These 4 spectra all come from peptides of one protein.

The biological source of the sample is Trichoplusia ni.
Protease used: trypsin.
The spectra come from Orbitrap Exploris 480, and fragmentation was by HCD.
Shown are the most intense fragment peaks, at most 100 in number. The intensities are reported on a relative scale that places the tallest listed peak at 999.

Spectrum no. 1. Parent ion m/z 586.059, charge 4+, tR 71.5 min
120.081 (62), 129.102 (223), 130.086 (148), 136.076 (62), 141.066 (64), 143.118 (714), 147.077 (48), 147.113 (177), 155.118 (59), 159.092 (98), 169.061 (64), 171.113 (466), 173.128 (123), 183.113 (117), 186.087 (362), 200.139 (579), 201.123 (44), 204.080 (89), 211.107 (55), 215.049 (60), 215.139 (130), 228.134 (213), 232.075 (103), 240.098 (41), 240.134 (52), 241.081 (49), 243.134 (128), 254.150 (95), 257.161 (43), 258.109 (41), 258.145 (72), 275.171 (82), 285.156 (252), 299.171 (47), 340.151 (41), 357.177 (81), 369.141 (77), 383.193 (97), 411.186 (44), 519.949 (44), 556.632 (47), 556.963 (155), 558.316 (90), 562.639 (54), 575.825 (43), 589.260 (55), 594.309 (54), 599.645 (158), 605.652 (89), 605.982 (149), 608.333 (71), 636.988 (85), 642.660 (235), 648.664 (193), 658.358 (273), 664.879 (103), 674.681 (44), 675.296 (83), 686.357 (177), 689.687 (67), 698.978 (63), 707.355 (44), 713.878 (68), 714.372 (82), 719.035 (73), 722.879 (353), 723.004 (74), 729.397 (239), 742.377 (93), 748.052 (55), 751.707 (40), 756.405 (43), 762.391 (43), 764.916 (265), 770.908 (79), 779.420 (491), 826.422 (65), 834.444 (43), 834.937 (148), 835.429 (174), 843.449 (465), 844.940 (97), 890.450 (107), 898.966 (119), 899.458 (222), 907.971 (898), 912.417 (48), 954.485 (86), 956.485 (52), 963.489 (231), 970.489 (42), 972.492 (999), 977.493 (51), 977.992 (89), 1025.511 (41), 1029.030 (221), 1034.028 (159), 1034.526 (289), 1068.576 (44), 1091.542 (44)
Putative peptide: VANLEEQLEAESRERLAQQK
Match confidence: 99%
Ion assignments: y1-H2O = 129.102, y1-NH3 = 130.086, a2 = 143.118, y1 = 147.113, b2 = 171.113, int. AN = 186.087, int. NL-CO = 200.139, int. LE-CO = 215.139, int. NL = 228.134, int. EQ-H2O = 240.098, int. LE = 243.134, a3 = 257.161, int. EQ = 258.109, y2-NH3 = 258.145, y2 = 275.171, b3 = 285.156, int. ANL = 299.171, int. NLE = 357.177, y13 3+ = 519.949, y9 2+ = 558.316, y14 3+ = 562.639, y15 3+ = 605.652, y15 3+ isotope = 605.982, y16 3+ = 648.664, y11 2+ = 658.358, y17 3+ = 686.357, b18 3+ = 689.687, y12-H2O 2+ = 713.878, y12-NH3 2+ = 714.372, y12 2+ = 722.879, y19 3+ = 748.052, y13-NH3 2+ = 770.908, y13 2+ = 779.420, y14-H2O 2+ = 834.444, y14-NH3 2+ = 834.937, y14 2+ = 843.449, y15-H2O 2+ = 898.966, y15-NH3 2+ = 899.458, y15 2+ = 907.971, y16-H2O 2+ = 963.489, y16 2+ = 972.492, b18-NH3 2+ = 1025.511, y17 2+ = 1029.030, b18 2+ = 1034.028, b18 2+ isotope = 1034.526

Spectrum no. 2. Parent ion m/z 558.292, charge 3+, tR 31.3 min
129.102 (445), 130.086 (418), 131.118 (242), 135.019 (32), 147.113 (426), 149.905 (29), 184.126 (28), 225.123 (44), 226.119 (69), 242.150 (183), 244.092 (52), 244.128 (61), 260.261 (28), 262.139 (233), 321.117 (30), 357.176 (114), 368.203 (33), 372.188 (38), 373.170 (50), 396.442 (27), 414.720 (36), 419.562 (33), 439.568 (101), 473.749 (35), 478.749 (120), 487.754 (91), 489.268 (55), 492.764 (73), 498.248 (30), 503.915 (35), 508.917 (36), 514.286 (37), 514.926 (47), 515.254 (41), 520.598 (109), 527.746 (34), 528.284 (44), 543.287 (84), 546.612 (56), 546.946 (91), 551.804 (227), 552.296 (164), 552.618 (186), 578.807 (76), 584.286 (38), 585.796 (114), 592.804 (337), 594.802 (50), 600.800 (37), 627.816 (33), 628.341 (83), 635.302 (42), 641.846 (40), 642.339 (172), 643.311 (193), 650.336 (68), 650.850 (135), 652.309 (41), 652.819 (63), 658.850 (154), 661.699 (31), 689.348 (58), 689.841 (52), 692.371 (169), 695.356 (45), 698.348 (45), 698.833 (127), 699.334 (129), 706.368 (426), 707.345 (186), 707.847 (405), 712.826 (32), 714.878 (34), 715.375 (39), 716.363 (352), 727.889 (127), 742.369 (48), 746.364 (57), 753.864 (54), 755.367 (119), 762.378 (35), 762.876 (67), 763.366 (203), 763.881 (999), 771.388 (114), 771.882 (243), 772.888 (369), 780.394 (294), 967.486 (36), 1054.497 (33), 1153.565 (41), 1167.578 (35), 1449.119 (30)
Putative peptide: LQDVDRTRAEVQDK
Match confidence: 99%
Ion assignments: y1-H2O = 129.102, y1-NH3 = 130.086, y1 = 147.113, b2-NH3 = 225.123, b2 = 242.150, int. QD = 244.092, y2-H2O = 244.128, y2 = 262.139, b3 = 357.176, y3-H2O = 372.188, y3-NH3 = 373.170, y11 3+ = 439.568, y8 2+ = 473.749, y4 = 489.268, b8 2+ = 492.764, y13 3+ = 520.598, b9 2+ = 528.284, y9-NH3 2+ = 543.287, y9 2+ = 551.804, precursor-NH3 3+ = 552.618, b10-NH3 2+ = 584.286, b10 2+ = 592.804, y10-NH3 2+ = 600.800, b11 2+ = 642.339, y11-NH3 2+ = 650.336, y11 2+ = 658.850, y6 = 689.348, b12 2+ = 706.368, y12-NH3 2+ = 707.847, y12 2+ = 716.363, b13-NH3 2+ = 755.367, b13 2+ = 763.881, y13-H2O 2+ = 771.388, y13-NH3 2+ = 771.882, y13 2+ = 780.394, b8-NH3 = 967.486, b10-NH3 = 1167.578

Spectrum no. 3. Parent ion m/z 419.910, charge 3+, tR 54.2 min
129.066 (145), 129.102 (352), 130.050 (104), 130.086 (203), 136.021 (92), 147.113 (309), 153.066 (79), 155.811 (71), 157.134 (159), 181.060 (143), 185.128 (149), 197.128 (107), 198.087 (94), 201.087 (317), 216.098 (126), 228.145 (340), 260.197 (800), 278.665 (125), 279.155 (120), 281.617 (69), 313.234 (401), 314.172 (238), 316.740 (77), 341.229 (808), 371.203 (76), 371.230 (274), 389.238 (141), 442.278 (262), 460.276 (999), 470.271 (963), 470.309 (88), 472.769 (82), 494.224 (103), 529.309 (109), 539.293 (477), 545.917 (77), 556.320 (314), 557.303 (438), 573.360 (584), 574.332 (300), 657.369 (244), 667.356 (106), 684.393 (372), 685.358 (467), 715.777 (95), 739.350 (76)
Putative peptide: RALESQLAELK
Match confidence: 99%
Ion assignments: y1-H2O = 129.102, y1-NH3 = 130.086, y1 = 147.113, int. AL-CO = 157.134, int. AL = 185.128, int. SQ-H2O = 198.087, int. AE = 201.087, int. SQ = 216.098, b2 = 228.145, y2 = 260.197, b5 2+ = 279.155, a3 = 313.234, int. ALE = 314.172, b3 = 341.229, y3-H2O = 371.230, y3 = 389.238, a4 = 442.278, y4 = 460.276, b4 = 470.271, a5 = 529.309, b5-H2O = 539.293, b5 = 557.303, y5 = 573.360, a6 = 657.369, b6-H2O = 667.356, y6-NH3 = 684.393, b6 = 685.358

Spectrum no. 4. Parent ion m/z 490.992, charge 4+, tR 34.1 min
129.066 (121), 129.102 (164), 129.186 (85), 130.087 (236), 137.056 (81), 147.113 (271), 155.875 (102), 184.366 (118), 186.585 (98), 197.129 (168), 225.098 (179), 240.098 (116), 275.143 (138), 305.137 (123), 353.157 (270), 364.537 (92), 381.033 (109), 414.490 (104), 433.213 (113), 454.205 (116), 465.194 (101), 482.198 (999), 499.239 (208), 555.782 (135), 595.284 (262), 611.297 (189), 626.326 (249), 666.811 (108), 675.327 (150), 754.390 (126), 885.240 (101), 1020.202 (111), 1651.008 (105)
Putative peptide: HSQELQQLNEQHDQVK
Match confidence: 99%
Ion assignments: y1-H2O = 129.102, y1-NH3 = 130.087, y1 = 147.113, b2 = 225.098, b3 = 353.157, y7-H2O 2+ = 433.213, a4 = 454.205, b4 = 482.198, y8 2+ = 499.239, y9 2+ = 555.782, b5 = 595.284, y10-NH3 2+ = 611.297, y5 = 626.326, y11-NH3 2+ = 675.327, y6 = 754.390

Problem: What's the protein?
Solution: Myosin heavy chain, non-muscle isoform X1 (LOC113492215, A0A7E5VAS2).